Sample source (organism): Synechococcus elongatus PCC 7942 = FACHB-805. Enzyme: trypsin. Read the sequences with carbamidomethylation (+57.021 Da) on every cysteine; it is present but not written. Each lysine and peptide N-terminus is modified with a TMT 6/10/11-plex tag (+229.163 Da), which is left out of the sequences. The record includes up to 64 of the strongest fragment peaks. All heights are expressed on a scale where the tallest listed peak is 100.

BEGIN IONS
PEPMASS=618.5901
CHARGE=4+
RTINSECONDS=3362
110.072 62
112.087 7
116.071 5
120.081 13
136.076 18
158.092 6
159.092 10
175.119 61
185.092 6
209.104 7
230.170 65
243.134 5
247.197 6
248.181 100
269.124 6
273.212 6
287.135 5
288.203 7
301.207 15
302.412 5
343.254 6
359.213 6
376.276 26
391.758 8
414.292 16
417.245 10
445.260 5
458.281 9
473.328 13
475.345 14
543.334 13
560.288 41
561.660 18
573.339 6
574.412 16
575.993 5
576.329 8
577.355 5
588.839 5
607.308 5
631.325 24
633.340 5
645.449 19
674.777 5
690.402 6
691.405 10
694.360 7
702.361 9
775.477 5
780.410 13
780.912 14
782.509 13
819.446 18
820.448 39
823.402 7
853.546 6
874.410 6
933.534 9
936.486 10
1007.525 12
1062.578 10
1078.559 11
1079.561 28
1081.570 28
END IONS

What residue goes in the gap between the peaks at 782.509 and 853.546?
Here the gap is 71.037, a match for alanine (A) with its residue mass of 71.037.

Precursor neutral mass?
M = (m/z − 1.00728) × 4 = 2470.331 Da.

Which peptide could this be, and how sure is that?
TNDAAGDGTTTATVLAHAVVK
ID confidence: 0.99
Alternative assignments: nothing close

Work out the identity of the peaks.
376.276 y1
475.345 y2
574.412 y3
645.449 y4
782.509 y5
391.758 y5++
853.546 y6
445.260 b2
560.288 b3
631.325 b4
702.361 b5
874.410 b7
110.072 imm. H
230.170 cleaved tag
Looks chimeric with: AIEFEIER, charge 2, m/z 618.35; its peaks: y1 175.119, b2 414.292, y3 417.245, b3 543.334, b4 690.402, b5 819.446